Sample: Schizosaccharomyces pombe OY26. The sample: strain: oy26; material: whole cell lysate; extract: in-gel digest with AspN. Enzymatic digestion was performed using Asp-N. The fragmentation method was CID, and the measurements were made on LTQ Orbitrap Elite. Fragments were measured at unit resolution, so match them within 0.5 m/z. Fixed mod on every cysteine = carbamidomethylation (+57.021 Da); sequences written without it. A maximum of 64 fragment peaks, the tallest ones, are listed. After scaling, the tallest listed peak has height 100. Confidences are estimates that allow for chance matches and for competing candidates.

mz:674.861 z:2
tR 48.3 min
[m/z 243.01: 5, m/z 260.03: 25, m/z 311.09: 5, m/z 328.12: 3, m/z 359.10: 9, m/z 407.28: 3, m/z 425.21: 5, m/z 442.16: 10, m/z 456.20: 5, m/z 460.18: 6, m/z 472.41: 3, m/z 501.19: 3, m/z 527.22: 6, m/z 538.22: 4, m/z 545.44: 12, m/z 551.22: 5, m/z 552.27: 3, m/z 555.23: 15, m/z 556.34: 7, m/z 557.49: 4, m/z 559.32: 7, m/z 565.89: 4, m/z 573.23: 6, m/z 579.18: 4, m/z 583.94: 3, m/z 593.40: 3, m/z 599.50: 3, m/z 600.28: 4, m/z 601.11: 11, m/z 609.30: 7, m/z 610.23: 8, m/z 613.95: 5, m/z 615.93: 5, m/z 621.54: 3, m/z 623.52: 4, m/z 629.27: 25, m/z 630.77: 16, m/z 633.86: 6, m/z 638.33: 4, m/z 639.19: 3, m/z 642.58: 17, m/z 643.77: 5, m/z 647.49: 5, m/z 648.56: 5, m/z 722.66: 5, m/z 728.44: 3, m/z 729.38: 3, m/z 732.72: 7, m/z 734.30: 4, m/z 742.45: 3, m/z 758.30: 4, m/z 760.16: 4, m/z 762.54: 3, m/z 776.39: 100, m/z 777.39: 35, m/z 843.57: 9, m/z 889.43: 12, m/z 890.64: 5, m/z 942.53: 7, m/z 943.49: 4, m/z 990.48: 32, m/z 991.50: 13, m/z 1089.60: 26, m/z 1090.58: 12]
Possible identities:
1. MQVTIPKSTSKE - 99%
Mods: none
Monoisotopic mass: 1347.7068 Da
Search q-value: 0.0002
From protein: Aminopeptidase 1 (ape1, Q9USX1)
Protein positions: 1-12
Neutral mass: 1347.707 Da
Residues whose order the peaks leave open: P6-K7, S8-E12
Peak annotations: 243.01 -> b2-NH3, 260.03 -> b2, 359.10 -> b3, 442.16 -> b4-H2O, 460.18 -> b4, 545.44 -> y10++, 551.22 -> y5, 555.23 -> b5-H2O, 573.23 -> b5, 609.30 -> y11++, 758.30 -> y7-H2O, 776.39 -> y7, 777.39 -> y7 iso1, 889.43 -> y8, 990.48 -> y9, 991.50 -> y9 iso1, 1089.60 -> y10, 1090.58 -> y10 iso1